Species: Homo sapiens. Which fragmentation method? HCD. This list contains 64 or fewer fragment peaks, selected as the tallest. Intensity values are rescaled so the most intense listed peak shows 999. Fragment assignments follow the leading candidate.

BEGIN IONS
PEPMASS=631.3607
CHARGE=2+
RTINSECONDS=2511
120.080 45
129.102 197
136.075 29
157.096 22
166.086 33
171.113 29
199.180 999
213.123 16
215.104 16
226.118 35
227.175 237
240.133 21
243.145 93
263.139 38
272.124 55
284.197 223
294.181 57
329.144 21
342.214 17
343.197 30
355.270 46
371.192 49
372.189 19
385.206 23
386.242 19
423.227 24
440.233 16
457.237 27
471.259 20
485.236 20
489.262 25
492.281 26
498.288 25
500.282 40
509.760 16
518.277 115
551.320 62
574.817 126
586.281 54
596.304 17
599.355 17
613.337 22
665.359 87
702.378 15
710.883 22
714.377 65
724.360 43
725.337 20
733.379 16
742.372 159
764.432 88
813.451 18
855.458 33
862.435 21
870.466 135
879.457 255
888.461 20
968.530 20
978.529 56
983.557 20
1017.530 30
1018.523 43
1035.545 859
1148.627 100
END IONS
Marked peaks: a2 at 199.180, y9 at 1035.545, y7 at 879.457, b2 at 227.175, b3 at 284.197, int GV-CO at 129.102, y10++ at 574.817, y9++ at 518.277, y10 at 1148.627, int NK at 243.145, y6 at 764.432, y5 at 665.359, y4 at 551.320, y2 at 294.181, y8 at 978.529, int GVD at 272.124, int GVDV at 371.192, imm. F at 120.080, y9-NH3 at 1018.523, int NKEK at 500.282, y1 at 166.086, y9-H2O at 1017.530, int IG at 171.113, int DVNK at 457.237, b5 at 498.288, y3 at 423.227, int IGVD at 385.206, int GV at 157.096, y7-NH3 at 862.435, int DVN at 329.144, int VNKE at 471.259, b9 at 968.530, int KEK at 386.242, int NKE at 372.189, int VNK at 342.214, y7++ at 440.233, int VD at 215.104, y9-NH3++ at 509.760
Peptide: IIGVDVNKEKF
Match confidence: very strong, 99%
Modifications: none; Molecular formula: C58H96N14O17; Calculated monoisotopic mass: 1260.7078 Da; Precursor error: -0.7 ppm; Share of listed intensity explained: 81%; From protein: Alcohol dehydrogenase 6 (ADH6, P28332); Protein positions: 220-230; Neutral mass: 1260.707 Da; Residues whose order the peaks leave open: none